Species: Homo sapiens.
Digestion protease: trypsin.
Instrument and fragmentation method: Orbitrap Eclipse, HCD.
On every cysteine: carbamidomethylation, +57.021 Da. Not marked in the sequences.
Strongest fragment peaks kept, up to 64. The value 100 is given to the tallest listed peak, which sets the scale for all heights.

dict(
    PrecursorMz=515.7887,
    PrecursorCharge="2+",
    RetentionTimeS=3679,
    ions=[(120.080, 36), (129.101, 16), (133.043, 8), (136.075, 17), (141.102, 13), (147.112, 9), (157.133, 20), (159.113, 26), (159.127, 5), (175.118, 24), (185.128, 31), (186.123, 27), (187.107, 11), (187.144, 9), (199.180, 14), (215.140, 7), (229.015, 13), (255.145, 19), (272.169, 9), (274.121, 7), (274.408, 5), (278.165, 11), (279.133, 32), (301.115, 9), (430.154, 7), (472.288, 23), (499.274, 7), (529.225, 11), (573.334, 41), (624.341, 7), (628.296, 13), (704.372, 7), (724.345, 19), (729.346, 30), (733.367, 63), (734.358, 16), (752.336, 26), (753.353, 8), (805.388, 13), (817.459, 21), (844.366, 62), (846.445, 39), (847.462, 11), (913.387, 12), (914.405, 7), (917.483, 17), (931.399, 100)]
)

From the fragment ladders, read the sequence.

From precursor m/z 515.7887 and charge 2+, the neutral mass comes to 1029.563 Da.

y series, C-terminal residue first, counted from water plus a proton (19.018):
y1 175.118: +156.100 = R
y ion 472.288: +297.170 = an unresolved gap
y ion 573.334: +101.046 = T
y ion 733.367: +160.033 = C(+57.02)
y ion 846.445: +113.078 = L/I
y ion 917.483: +71.038 = A
Delta (MH+ - last y): 113.09 = L/I

That gives LALCT{297.170}R; these steps do not settle the rest. L is written for L/I.

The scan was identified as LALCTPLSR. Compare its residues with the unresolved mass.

297.170 = PLS (calculated 297.169)
The whole peptide comes to 1029.564 Da, against 1029.563 measured.

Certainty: 0.99
Explained peaks: 133.04 (imm(C(cam))) | 157.13 (a2) | 175.12 (y1) | 185.13 (b2) | 278.17 (y5-H2O++) | 472.29 (y4) | 573.33 (y5) | 733.37 (y6) | 846.45 (y7) | 917.48 (y8)